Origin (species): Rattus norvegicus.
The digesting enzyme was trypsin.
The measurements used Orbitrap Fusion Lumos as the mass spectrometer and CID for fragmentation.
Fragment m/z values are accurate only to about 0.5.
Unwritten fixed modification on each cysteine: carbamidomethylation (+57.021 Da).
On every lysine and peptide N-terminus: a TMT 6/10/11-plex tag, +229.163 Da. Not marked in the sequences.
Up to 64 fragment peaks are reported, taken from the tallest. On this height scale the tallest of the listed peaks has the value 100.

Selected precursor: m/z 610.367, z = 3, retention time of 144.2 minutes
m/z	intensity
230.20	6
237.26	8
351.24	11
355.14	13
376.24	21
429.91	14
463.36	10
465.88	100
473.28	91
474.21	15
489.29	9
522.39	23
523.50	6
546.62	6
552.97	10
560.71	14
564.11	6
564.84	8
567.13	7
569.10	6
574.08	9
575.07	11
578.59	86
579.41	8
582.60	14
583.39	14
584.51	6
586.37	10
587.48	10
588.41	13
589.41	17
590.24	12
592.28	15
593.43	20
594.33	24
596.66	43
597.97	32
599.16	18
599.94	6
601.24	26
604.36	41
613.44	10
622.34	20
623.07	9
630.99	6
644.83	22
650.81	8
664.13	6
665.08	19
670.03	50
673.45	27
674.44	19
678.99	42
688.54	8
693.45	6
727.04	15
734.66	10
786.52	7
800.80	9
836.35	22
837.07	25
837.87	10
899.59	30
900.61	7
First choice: SLRDNDLISLPK
Confidence: very strong, 99%
Modified residues: only the fixed ones | Chemical formula: C75[13C]8H143N19[15N]2O24 | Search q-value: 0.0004 | Measured neutral mass: 1828.079 Da
Fragment assignments: 237.26 [y2++]; 351.24 [b4++]; 376.24 [y1]; 465.88 [b6++]; 473.28 [y2]; 474.21 [y2 M+1]; 522.39 [b7++]; 564.84 [y8++]; 578.59 [b8++]; 586.37 [y3 or b3]; 604.36 [precursor-H2O+++]; 613.44 [b9-H2O++ or y9-H2O++]; 622.34 [b9++ or y9++]; 670.03 [b10-H2O++]; 673.45 [y4]; 678.99 [b10++]; 786.52 [y5]; 899.59 [y6]; 900.61 [y6 M+1]